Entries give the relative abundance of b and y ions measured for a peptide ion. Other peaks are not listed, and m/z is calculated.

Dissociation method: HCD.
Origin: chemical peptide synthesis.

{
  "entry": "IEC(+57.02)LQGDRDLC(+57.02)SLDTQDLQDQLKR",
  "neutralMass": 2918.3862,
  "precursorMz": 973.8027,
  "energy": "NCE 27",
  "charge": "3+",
  "mz": [450.767,544.357,622.833,974.476,1015.553,1052.526,1138.550,1202.580],
  "h": [67,67,133,1000,133,67,67,67],
  "ion": ["y7²⁺","y4","y10²⁺","y16²⁺","y8","y17²⁺","y19²⁺","y20²⁺"]
}

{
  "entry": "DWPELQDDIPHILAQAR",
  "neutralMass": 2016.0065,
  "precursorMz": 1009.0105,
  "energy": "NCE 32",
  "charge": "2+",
  "mz": [175.119,246.156,302.114,374.215,399.166,445.252,453.269,528.209,558.336,641.293,671.420,688.868,745.410,769.352,808.479,858.457,884.378,905.532,951.497,1018.616,1112.490,1133.643,1248.670,1376.728,1489.812,1618.855,1715.907],
  "h": [60,40,160,60,40,130,30,60,240,30,90,20,80,20,50,340,10,1000,30,190,10,130,200,200,90,40,40],
  "ion": ["y1","y2","b2","y3","b3","y4","y8²⁺","b4","y5","b5","y6","y12²⁺","y13²⁺","b6","y7","y15²⁺","b7","y8","y16²⁺","y9","b9","y10","y11","y12","y13","y14","y15"]
}

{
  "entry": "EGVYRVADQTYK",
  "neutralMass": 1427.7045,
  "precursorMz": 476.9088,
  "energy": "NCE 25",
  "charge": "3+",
  "mz": [147.113,187.071,310.176,327.658,411.224,490.762,539.282,572.293,605.304,621.828,650.338,654.309,725.346,824.415],
  "h": [70,40,70,20,100,660,120,1000,50,210,140,550,330,60],
  "ion": ["y1","b2","y2","y5²⁺","y3","y8²⁺","y4","y9²⁺","b5","y10²⁺","y11²⁺","y5","y6","y7"]
}